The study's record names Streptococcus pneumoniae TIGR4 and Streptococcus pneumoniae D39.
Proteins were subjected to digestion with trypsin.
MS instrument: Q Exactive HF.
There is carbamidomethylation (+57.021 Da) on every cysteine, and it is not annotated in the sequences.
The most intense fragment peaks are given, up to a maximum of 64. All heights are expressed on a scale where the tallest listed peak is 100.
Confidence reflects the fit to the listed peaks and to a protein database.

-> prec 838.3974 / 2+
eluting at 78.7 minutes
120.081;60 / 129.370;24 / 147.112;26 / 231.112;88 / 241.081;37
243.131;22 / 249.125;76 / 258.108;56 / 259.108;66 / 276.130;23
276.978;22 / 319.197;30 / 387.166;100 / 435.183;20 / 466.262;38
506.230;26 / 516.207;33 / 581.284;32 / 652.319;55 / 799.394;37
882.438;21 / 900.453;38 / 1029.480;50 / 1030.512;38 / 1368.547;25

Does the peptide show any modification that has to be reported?
None.

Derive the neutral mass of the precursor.
1674.780 Da, which is the difference m/z − 1.00728 multiplied by 2.

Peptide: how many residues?
It has 14 residues.

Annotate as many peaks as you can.
imm F (120.081) | y1 (147.112) | int(EL) (243.131) | a2 (249.125) | int(QE) (258.108) | b2-H2O (259.108) | int(FQ) (276.130) | y3 (319.197) | b3-H2O (387.166) | int(TFAD) (435.183) | y4 (466.262) | y9-H2O(2+) (506.230) | b4-H2O (516.207) | y5 (581.284) | y6 (652.319) | y7 (799.394) | y8-H2O (882.438) | y8 (900.453) | y9 (1029.480)

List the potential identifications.
EFQELETFADFTAK (confidence 99%)